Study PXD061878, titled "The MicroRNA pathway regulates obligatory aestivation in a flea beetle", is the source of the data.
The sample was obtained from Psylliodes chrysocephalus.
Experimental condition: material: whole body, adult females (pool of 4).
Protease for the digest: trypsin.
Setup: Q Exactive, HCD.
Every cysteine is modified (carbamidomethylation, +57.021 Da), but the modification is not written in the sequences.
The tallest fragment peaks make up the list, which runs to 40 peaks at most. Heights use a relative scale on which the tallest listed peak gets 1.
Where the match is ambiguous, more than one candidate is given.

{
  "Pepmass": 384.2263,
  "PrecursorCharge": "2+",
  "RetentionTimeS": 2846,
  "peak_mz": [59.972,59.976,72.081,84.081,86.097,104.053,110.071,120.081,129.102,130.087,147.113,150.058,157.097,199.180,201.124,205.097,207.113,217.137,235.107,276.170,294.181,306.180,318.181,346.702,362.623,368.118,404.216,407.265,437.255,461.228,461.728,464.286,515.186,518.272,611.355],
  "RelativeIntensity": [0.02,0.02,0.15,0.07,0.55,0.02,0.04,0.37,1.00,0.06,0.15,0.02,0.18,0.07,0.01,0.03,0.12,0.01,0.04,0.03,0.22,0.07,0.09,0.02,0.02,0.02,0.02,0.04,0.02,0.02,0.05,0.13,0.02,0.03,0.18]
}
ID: GVFGIFK
Conf.: very high
Theoretical neutral mass: 766.4378 Da
Precursor error: +0.4 ppm
Share of listed intensity explained: 85%
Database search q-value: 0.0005
Source protein: Ankyrin-2 (PSYICH_LOCUS9290, A0A9P0CU19)
Organism: Psylliodes chrysocephalus
Observed mass: 766.438 Da
Order not fixed by the main ion series: G1-V2
Labelled peaks: a2 = 129.102, imm. L/I = 86.097, imm. F = 120.081, y2 = 294.181, b2 = 157.097, y5 = 611.355, y1 = 147.113, imm. V = 72.081, y4 = 464.286, internal FGI = 318.181, y5++ = 306.180, imm. K-NH3 = 84.081, y1-NH3 = 130.087, y3 = 407.265, a3 = 276.170, internal FG = 205.097